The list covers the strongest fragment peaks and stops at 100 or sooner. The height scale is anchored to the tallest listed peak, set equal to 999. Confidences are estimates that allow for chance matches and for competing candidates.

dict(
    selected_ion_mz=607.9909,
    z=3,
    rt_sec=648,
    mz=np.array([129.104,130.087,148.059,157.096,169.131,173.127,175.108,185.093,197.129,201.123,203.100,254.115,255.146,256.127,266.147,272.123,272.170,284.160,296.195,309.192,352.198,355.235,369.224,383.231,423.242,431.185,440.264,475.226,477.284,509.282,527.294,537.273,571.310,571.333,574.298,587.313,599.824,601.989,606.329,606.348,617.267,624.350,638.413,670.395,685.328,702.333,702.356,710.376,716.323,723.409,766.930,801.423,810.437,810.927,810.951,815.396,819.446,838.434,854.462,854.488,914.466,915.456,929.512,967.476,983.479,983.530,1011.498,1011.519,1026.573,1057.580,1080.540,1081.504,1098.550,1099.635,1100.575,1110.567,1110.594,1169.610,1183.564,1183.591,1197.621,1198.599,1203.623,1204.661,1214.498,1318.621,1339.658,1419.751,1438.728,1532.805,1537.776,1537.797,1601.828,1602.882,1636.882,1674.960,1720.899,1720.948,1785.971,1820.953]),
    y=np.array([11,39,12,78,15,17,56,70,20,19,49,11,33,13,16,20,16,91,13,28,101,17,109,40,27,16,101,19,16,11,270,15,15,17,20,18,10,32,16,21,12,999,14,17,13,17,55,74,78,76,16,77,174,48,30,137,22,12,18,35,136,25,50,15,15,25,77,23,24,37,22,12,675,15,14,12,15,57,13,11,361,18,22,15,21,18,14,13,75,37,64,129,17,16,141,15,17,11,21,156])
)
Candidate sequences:
1. TTSLTNFQKVQRQAAE [0.90]
Error: +7.0 ppm
Explained intensity: 16%
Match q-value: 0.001
From protein: Syntaxin-7 (STX7, O15400)
Residues: 98-113
Neutral mass: 1820.951 Da
Peak labels:
ion	m/z
y14^2	810.437
y7	801.423
y12^2	710.376
b2-18	185.093
a2	175.108
y6	702.356
y8	929.512
b2	203.100
y14^2 iso1	810.927
y9	1057.580
b13	1532.805
parent-18^3	601.989
y14^2 iso1	810.951
y5	574.298
b3-18	272.123
y14-18	1601.828
y15	1720.899
b13^2	766.930
y14-17	1602.882
y10	1204.661
y6-17	685.328
y12	1419.751
y1	148.059

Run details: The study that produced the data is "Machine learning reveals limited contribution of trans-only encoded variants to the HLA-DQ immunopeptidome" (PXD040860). The biological material was derived from Homo sapiens. Conditions of this sample: run type: fraction series; strain: IHW09060; material: HLA-homozygous B lymphoblastoid cells; medium: RPMI with 15% fetal bovine serum and sodium pyruvate; extract: HLA-DQ-bound peptides (SPVL3 antibody affinity eluate); fraction: RP-HPLC fraction 18. Peptides analyzed as is, no protease digest. These spectra were measured on TripleTOF 5600.